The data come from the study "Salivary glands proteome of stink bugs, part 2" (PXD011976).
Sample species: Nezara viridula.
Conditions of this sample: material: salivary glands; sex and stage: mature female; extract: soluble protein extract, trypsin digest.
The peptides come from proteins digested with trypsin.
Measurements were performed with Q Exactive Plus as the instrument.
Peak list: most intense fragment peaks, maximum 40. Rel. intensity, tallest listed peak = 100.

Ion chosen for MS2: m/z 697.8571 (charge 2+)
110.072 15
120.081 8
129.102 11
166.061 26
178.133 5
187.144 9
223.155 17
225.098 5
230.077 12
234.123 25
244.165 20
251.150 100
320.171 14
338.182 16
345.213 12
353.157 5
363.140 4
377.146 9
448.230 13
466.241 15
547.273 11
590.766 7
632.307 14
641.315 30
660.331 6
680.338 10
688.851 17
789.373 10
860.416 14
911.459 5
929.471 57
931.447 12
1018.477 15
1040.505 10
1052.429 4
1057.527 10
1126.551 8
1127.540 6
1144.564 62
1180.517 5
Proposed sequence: LHSQPWVSDTPK (0.99)
Modified residues: none
Chemical formula: C63H95N17O19
Calculated monoisotopic mass: 1393.6990 Da
Error: +0.5 ppm
Cleavages seen: 7 of 11
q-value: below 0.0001
Residues whose order the peaks leave open: P5-V7, S8-D9, P11-K12
Fragment assignments:
ion	m/z
b2	251.150
y10	1144.564
y8	929.471
y11²⁺	641.315
y2	244.165
precursor-H2O²⁺	688.851
a2	223.155
b3	338.182
imm. H	110.072
b4	466.241
y11-H2O²⁺	632.307
b3-H2O	320.171
b4-H2O	448.230
y3	345.213
y5	547.273
y1-H2O	129.102
y9-NH3	1040.505
y9	1057.527
y10-H2O	1126.551
y10-NH3	1127.540
HSQ internal	353.157
y8-H2O	911.459
HS internal	225.098